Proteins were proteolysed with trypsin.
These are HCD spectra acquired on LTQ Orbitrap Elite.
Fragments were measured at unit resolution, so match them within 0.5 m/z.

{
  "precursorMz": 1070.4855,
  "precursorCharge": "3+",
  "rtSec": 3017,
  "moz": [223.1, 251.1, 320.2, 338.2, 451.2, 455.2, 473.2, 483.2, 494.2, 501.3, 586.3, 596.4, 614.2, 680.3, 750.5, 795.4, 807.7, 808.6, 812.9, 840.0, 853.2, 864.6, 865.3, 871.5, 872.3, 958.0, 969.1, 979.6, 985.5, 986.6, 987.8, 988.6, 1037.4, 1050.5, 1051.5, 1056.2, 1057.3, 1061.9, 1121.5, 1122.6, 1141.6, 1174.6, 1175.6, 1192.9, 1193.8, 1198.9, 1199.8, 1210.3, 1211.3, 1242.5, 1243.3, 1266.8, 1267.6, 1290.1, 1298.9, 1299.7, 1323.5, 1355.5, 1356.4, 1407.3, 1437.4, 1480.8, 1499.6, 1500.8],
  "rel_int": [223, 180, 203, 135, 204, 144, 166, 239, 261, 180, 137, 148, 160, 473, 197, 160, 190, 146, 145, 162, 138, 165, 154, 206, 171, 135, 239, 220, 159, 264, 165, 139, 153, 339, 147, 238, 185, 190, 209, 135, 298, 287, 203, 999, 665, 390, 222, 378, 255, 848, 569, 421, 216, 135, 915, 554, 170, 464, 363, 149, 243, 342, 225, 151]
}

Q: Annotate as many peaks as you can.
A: 494.2 [y4]; 680.3 [y5 +W]; 864.6 [y7 +AI]; 979.6 [y8 +D]; 1050.5 [y9 +A]; 1121.5 [y10 +A]; 1192.9 [y11 +A]; 1499.6 [y14 +GSY]; 750.5 [y14 2+]; 987.8 [y18 2+]; 1056.2 [y19 2+ +H]; 1198.9 [y22 2+ +DGI]; 1242.5 [y23 2+ +S]; 1298.9 [y24 2+ +L]; 251.1 [b2 +YS]; 338.2 [b3 +S]; 501.3 [b4 +Y]; 614.2 [b5 +I]; 986.6 [b9]; 1174.6 [y11-H2O]; 320.2 [b3-H2O]; 483.2 [b4-H2O]; 223.1 [a2]; 473.2 [a4]; 586.3 [a5]; 1355.5 [y12 or y25 2+]; 1051.5 [y9 13C]; 1122.6 [y10 13C]; 1175.6 [y11-H2O 13C]; 1193.8 [y11 13C]

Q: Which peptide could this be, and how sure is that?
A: YSSYILSDGIHPTM(ox)EGSYAAADAIWAEM(ox)K, probability 98%